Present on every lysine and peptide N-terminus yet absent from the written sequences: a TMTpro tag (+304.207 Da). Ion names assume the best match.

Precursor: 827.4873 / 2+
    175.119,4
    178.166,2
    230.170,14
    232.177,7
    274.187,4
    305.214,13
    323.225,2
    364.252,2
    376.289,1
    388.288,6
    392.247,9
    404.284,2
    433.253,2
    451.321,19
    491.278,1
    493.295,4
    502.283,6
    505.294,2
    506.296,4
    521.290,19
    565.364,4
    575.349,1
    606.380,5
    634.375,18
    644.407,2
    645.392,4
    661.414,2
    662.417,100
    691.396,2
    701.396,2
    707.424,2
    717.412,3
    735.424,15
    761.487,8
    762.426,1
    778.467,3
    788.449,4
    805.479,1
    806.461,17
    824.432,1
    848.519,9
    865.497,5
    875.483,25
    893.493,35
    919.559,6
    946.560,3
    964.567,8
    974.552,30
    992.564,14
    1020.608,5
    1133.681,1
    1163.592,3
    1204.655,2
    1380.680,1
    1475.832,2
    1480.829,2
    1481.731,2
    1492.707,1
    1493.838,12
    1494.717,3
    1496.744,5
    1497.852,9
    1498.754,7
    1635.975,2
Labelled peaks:
m/z 451.321: y1+
m/z 565.364: y2+
m/z 662.417: y3+
m/z 761.487: y4+
m/z 848.519: y5+
m/z 919.559: y6+
m/z 1020.608: y7+
m/z 1133.681: y8+
m/z 392.247: b1+
m/z 521.290: b2+
m/z 634.375: b3+
m/z 735.424: b4+
m/z 806.461: b5+
m/z 893.493: b6+
m/z 992.564: b7+
m/z 644.407: y3-H2O+
m/z 645.392: y3-NH3+
m/z 717.412: b4-H2O+
m/z 788.449: b5-H2O+
m/z 875.483: b6-H2O+
m/z 974.552: b7-H2O+
m/z 364.252: a1+
m/z 493.295: a2+
m/z 606.380: a3+
m/z 707.424: a4+
m/z 778.467: a5+
m/z 865.497: a6+
m/z 964.567: a7+
m/z 305.214: cleaved tag
Interpretation: SELTASVPNK
Confidence: 99%
PTMs: only the fixed ones | Molecular formula: C60[13C]14H126N14[15N]4O23 | Mass error: +0.4 ppm | Share of listed intensity explained: 76% | Cleavages seen: 9 of 9 | Protein: Advanced glycosylation end product-specific receptor (Ager, Q62151) | Location: 130-139 | Peptide ends: one end was not made by the enzyme

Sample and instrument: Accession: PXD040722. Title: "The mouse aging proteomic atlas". Sample from Mus musculus. The sample: strain: C57BL/6J; genotype: wild type; mixed in run: ages 6, 15, 24 and 30 months. The enzyme used for digestion was trypsin. Recorded on Orbitrap Fusion Lumos.